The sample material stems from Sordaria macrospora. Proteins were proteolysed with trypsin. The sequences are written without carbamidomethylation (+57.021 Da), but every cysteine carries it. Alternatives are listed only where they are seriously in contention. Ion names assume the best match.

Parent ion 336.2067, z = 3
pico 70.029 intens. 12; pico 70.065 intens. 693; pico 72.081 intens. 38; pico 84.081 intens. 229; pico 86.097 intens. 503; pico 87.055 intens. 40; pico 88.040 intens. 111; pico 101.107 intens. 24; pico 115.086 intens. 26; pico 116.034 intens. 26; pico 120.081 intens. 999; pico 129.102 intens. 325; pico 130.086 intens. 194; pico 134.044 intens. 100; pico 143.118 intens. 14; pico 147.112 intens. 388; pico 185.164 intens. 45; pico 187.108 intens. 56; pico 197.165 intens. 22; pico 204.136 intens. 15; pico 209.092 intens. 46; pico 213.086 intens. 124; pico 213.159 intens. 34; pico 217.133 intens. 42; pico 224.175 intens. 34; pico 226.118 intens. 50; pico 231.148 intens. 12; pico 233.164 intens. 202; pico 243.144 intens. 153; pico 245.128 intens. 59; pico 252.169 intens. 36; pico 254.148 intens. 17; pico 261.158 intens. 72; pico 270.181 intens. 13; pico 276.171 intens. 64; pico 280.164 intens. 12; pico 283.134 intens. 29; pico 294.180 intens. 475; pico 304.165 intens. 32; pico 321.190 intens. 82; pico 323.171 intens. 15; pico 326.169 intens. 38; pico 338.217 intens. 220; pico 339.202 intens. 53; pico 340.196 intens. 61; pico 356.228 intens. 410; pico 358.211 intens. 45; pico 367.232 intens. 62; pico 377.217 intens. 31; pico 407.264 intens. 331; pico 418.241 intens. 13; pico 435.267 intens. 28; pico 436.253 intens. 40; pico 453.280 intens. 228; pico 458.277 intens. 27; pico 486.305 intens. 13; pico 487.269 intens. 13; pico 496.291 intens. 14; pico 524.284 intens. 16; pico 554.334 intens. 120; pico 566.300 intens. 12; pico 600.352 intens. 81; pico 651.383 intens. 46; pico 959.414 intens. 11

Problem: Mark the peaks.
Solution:
imm(F) 120.081
imm(P) 70.065
imm(L/I) 86.097
y2 294.180
b3 356.228
y1 147.112
y3 407.264
y1-H2O 129.102
imm(K-NH3) 84.081
b4 453.280
b3-H2O 338.217
internal-FL-CO 233.164
y1-NH3 130.086
b2 243.144
y4 554.334
b5 600.352
internal-FL 261.158
y2-H2O 276.171
internal-PF 245.128
b3-NH3 339.202
b2-NH3 226.118
y5 651.383
internal-LPF 358.211
internal-PF-CO 217.133
b4-NH3 436.253
a1 87.055
b4-H2O 435.267
imm(K) 101.107
y3++ 204.136
internal-KLPF 486.305

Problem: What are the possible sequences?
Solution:
- NKLPFLFK	firm

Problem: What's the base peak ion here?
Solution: For m/z 120.081, the assignment is imm(F): the immonium ion of phenylalanine.

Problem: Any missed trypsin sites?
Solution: 1 missed, following K2.

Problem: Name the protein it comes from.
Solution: Mannose-6-phosphate isomerase (SMACR_06928, A0A8S8ZS65), residues 39 to 46.